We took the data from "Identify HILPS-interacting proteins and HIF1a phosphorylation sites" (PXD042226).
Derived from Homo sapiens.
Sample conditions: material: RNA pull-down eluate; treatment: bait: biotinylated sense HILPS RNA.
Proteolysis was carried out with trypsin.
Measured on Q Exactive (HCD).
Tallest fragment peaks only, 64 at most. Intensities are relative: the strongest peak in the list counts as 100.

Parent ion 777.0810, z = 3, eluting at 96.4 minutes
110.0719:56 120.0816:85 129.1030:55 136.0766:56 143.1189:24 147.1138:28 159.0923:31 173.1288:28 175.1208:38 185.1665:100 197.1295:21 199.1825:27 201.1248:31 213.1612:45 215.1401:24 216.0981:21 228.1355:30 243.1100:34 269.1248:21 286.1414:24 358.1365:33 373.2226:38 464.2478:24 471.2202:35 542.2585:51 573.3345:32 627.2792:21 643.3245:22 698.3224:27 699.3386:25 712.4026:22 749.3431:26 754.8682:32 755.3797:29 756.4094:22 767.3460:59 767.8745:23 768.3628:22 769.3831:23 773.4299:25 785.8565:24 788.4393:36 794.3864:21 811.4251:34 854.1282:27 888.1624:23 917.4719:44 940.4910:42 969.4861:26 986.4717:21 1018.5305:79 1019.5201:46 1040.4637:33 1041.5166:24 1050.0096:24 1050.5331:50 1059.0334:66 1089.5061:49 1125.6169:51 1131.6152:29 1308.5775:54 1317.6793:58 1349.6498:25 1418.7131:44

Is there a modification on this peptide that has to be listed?
Nope.

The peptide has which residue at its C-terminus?
Arginine, i.e. R.

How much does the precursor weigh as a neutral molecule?
Mass (neutral) 2328.221 Da, computed as (m/z − 1.00728) × 3.

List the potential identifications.
VLGEVYLHTWITENTSIPTR
Confidence: confident
Alternatives: none in contention

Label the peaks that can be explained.
175.1208 (y1) | 373.2226 (y3) | 573.3345 (y5) | 788.4393 (y7) | 917.4719 (y8) | 1018.5305 (y9) | 1131.6152 (y10) | 1317.6793 (y11) | 1418.7131 (y12) | 1059.0334 (y18++) | 213.1612 (b2) | 769.3831 (y13-H2O++) | 1050.5331 (y18-NH3++) | 185.1665 (a2) | 286.1414 (int. GEV) | 110.0719 (imm H) | 136.0766 (imm Y) | 159.0923 (imm W)

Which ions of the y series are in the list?
y1, y3, y5, y7, y8, y9, y10, y11, y12 and y18.

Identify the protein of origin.
General transcription factor 3C polypeptide 4 (GTF3C4, Q9UKN8), residues 691 to 710.

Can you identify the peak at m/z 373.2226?
The ion observed at m/z 373.2226 is y3. It represents the last 3 residues (PTR), charge 1+.